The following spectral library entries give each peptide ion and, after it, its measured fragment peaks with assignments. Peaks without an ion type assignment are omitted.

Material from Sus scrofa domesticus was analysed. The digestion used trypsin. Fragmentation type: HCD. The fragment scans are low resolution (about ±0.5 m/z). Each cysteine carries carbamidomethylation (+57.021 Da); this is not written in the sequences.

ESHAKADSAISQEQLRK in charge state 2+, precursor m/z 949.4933
129.12	8	y1-H2O
336.17	27	b3-H2O
354.14	47	b3
397.21	9	a4
407.15	14	b4-H2O
416.16	6	y3
425.17	24	b4
501.16	7	y8^2+
535.29	11	b5-H2O
544.37	11	y4
553.23	12	b5
606.29	12	b6-H2O
624.30	16	b6
673.39	16	y5
739.34	15	b7
741.84	5	b14^2+
772.84	10	y14^2+
801.37	11	y6
802.46	6	y6 iso1
841.47	38	y15^2+
885.22	40	y16^2+
888.50	19	y7
889.46	7	y7 iso1
897.31	9	b9
940.65	100	parent-H2O^2+
1001.59	10	y8
1010.56	10	b10
1072.77	10	y9
1159.60	30	y10
1160.54	11	y10 iso1
1274.71	36	y11
1275.66	11	y11 iso1
1345.76	58	y12
1346.68	21	y12 iso1
How sure: 99%